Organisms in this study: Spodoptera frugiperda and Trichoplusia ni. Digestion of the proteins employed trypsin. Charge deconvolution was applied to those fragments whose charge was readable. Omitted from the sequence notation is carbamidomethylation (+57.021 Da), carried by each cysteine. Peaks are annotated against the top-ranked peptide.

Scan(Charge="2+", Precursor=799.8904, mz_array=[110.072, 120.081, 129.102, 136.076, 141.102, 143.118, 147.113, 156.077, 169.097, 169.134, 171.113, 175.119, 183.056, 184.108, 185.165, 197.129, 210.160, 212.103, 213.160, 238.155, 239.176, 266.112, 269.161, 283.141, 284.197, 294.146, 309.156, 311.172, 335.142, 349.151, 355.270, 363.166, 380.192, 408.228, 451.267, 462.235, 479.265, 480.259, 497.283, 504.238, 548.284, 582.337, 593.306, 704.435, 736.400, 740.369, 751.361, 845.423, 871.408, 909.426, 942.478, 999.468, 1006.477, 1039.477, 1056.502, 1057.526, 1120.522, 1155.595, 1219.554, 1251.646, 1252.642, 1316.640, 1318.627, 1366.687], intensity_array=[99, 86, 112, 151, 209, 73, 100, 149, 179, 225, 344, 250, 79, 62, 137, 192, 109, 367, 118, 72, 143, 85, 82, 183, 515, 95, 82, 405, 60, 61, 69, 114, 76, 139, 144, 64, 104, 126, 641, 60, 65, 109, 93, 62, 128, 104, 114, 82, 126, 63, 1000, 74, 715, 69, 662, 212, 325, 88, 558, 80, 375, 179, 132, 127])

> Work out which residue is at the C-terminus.
R (arginine).

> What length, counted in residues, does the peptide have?
A total of 15 residues.

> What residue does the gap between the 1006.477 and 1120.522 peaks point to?
The gap comes to 114.045. The residue that fits is asparagine (N), residue mass 114.043.

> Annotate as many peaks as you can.
m/z 175.119: y1 +R
m/z 751.361: y6
m/z 909.426: y8 +GT
m/z 1006.477: y9 +P
m/z 1120.522: y10 +N
m/z 1316.640: y12 +PV
m/z 169.097: b2 +AP
m/z 283.141: b3 +N
m/z 380.192: b4 +P
m/z 479.265: b5 +V
m/z 593.306: b6 +N
m/z 845.423: y8-CH4SO
m/z 942.478: y9-CH4SO
m/z 1155.595: y11-CH4SO
m/z 1252.642: y12-CH4SO
m/z 1366.687: y13-CH4SO
m/z 266.112: b3-NH3
m/z 363.166: b4-NH3
m/z 462.235: b5-NH3
m/z 141.102: a2
m/z 451.267: a5
m/z 309.156: int PNP
m/z 311.172: int NPV
m/z 408.228: int PNPV

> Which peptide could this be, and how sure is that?
  APNPVNPGTWSGM[Oxidation]VR (confidence 99%)

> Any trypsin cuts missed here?
No missed sites.

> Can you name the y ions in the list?
y1, y6, y8, y9, y10 and y12.

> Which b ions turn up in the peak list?
b2, b3, b4, b5 and b6.

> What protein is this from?
LOW QUALITY PROTEIN: enhancer of mRNA-decapping protein 4 (LOC118273582, A0A9R0ENE5, Spodoptera frugiperda), residues 86 to 100 (not unique: other genes encoding it, 1).